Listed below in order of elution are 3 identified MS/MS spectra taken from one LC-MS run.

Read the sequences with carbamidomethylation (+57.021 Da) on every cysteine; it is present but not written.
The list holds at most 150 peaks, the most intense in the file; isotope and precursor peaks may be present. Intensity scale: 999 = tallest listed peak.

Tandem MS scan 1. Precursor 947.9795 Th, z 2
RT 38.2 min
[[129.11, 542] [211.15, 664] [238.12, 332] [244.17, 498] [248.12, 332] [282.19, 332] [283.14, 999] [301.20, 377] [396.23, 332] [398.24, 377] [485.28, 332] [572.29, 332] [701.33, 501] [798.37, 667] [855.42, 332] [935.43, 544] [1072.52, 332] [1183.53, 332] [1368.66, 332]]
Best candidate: NAPIISVQHHPESSPGPK
Confidence: 90%
Fragment matches: y2 244.17; b3 283.14; b4 396.23; y4 398.24; y5 485.28; y10 1072.52; y11-17 1183.53; y13-18 1368.66

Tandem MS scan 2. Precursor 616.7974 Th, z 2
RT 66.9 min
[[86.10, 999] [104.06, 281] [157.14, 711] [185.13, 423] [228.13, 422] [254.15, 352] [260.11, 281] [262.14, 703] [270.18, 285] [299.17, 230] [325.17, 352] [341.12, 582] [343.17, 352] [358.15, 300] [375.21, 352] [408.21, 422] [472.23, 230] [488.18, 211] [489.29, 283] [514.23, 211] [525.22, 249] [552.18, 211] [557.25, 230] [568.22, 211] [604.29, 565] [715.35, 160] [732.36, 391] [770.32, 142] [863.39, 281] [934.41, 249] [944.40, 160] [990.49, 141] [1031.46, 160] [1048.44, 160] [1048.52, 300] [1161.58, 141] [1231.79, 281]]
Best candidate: ALNAMQDNLDK
Confidence: 95%
Fragment matches: M immonium 104.06; a2 157.14; b2 185.13; y2 262.14; b3 299.17; internal DNL 343.17; y5 604.29; y6 732.36; y7 863.39; y9-17 1031.46; y10 1161.58

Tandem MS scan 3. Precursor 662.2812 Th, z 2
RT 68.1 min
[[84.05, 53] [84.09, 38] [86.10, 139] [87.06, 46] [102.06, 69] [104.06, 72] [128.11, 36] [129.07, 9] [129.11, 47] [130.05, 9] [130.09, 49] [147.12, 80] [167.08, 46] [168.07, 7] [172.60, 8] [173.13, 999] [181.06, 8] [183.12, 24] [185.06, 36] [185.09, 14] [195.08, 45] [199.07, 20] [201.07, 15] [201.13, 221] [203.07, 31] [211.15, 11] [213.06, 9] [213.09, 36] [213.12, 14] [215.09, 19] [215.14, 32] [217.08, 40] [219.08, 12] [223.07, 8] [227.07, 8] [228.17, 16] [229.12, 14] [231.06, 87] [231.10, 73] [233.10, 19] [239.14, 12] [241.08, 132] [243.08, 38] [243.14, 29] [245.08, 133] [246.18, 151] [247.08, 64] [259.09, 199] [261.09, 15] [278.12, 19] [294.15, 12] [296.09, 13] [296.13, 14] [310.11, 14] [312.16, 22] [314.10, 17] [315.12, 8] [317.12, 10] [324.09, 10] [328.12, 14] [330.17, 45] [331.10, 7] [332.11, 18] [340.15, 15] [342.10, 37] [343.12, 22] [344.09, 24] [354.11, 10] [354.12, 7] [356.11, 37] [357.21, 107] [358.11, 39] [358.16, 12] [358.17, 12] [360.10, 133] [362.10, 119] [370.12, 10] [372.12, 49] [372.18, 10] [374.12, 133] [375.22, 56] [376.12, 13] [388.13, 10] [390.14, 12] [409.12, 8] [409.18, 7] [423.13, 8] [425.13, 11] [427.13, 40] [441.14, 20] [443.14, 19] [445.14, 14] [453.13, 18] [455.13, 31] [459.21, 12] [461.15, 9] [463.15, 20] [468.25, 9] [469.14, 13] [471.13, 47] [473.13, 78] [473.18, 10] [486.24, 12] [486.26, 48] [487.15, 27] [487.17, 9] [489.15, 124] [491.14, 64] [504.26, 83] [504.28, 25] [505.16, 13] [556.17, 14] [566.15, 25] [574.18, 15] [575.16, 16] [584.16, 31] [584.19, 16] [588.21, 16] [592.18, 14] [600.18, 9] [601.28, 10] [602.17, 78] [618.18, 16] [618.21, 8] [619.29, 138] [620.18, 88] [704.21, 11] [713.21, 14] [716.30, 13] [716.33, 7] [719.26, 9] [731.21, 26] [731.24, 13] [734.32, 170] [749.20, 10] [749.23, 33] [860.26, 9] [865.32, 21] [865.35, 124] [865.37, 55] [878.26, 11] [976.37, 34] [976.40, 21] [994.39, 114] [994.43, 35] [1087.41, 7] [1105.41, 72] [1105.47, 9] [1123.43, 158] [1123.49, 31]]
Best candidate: SLEEMDDEEVK
Confidence: 99%
Fragment matches: a2 173.13; b2-18 183.12; b2 201.13; internal MD-28 219.08; y2-18 228.17; internal LE 243.14; y2 246.18; internal MD 247.08; b3-18 312.16; b3 330.17; internal DEE-18 356.11; y3-18 357.21; internal EMD-18 358.11; internal DDE 360.10; internal MDD 362.10; internal LEE 372.18; internal DEE 374.12; y3 375.22; internal EMD 376.12; b4 459.21; internal DEEV 473.18; y4-18 486.26; internal DDEE 489.15; y4 504.26; y5-18 601.28; y5 619.29; y6-18 716.30; y6 734.32; y7 865.37; y8-18 976.40; y8 994.39; y9-18 1105.41; y9 1123.43

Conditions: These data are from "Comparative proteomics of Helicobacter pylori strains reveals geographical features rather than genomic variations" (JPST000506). Proteins were cut into peptides with trypsin.